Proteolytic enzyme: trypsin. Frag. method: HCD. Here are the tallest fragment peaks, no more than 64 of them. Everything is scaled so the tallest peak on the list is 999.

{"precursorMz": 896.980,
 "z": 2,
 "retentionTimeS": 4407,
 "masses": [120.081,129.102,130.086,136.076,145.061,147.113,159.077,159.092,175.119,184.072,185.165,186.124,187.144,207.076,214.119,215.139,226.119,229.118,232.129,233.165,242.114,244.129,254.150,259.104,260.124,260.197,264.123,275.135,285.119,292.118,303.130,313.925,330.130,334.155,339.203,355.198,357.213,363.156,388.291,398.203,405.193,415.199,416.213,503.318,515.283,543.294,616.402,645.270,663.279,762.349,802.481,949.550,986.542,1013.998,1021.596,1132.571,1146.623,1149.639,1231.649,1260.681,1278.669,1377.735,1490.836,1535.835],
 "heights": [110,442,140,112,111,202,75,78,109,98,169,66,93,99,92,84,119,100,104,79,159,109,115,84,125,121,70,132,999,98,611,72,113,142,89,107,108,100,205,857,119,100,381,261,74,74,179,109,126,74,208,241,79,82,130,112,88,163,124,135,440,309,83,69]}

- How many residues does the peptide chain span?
  The peptide is 15 residues long.

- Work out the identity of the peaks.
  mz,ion
147.113,y1 +K
260.197,y2 +I
388.291,y3 +K
503.318,y4 +D
616.402,y5 +I
802.481,y6 +W
949.550,y7 +F
1149.639,y9 +EA
1278.669,y10 +E
1377.735,y11 +V
1490.836,y12 +L
145.061,b1 +(carb)-T
303.130,b3 +GT
416.213,b4 +L
515.283,b5 +V
129.102,y1-H2O
130.086,y1-NH3
184.072,b2-H2O
285.119,b3-H2O
398.203,b4-H2O
275.135,a3
159.077,internal-GT
187.144,internal-TL-CO
215.139,internal-TL
229.118,internal-VE
244.129,internal-DK
330.130,internal-EEA
334.155,internal-FW
357.213,internal-IDK
405.193,internal-AFW
415.199,internal-WID
543.294,internal-WIDK
120.081,F immonium
159.092,W immonium

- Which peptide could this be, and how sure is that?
  - (carb)-TGTLVEEAFWIDKIK [very strong]